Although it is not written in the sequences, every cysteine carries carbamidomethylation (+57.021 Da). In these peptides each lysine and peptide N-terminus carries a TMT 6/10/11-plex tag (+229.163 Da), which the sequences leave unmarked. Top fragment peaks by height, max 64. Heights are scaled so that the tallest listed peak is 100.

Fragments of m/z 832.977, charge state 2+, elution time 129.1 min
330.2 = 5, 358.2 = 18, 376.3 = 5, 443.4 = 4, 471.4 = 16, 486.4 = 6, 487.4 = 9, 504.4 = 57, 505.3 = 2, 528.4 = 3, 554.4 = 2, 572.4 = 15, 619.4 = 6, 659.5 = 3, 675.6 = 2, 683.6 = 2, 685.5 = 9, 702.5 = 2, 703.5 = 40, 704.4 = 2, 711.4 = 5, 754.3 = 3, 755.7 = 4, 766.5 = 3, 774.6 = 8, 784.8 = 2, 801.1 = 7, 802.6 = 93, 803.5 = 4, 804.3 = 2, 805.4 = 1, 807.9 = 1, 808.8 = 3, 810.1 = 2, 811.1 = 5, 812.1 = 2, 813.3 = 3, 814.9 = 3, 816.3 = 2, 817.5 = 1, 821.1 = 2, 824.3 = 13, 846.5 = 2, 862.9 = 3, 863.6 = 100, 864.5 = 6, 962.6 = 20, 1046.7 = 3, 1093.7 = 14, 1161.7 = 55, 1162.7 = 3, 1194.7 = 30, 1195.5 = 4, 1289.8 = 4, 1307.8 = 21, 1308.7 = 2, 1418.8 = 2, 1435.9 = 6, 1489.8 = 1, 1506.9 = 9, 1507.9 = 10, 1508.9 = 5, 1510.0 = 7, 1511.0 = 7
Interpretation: QITMVPFDQK
Conf.: high
Modified residues: only the fixed ones
Formula: C70[13C]8H127N15[15N]2O20S
Calculated monoisotopic mass: 1663.9373 Da
Explained intensity: 84%
Backbone bonds with an ion: 9 of 9
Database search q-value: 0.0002
Protein match: Rho GTPase-activating protein 26 (ARHGAP26, Q9UNA1)
Protein positions: 297-306
Protein's organism: Homo sapiens
Stretches of unproven order: none
What each peak is: 863.6 -> y5, 802.6 -> b5, 504.4 -> y2, 1161.7 -> b8, 703.5 -> b4, 1194.7 -> y8, 1307.8 -> y9, 962.6 -> y6, 358.2 -> b1, 471.4 -> b2, 572.4 -> b3, 1093.7 -> y7, 824.3 -> precursor-H2O++, 685.5 -> b4-H2O, 487.4 -> y2-NH3, 774.6 -> a5, 864.5 -> y5 iso1, 619.4 -> y3, 486.4 -> y2-H2O, 330.2 -> a1, 376.3 -> y1, 443.4 -> a2, 803.5 -> b5 iso1, 1195.5 -> y8 iso1, 1046.7 -> b7, 1162.7 -> b8 iso1, 766.5 -> y4, 675.6 -> a4, 505.3 -> y2 iso1, 554.4 -> b3-H2O, 1308.7 -> y9 iso1, 846.5 -> y5-NH3, 704.4 -> b4 iso1

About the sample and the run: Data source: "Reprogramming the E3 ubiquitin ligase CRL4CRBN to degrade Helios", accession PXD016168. The sample comes from Homo sapiens. Sample details: run type: fraction series; strain: Jurkat; material: cells; health: T-cell acute lymphoblastic leukemia cell line; time: 4 hours; tmt channels: vehicle (DMSO) x3, ALV1 1 µM, ALV2 1 µM; fraction: 16. Proteolytic enzyme: trypsin. Run on Orbitrap Fusion Lumos, fragmented with CID. Fragments were measured at unit resolution, so match them within 0.5 m/z.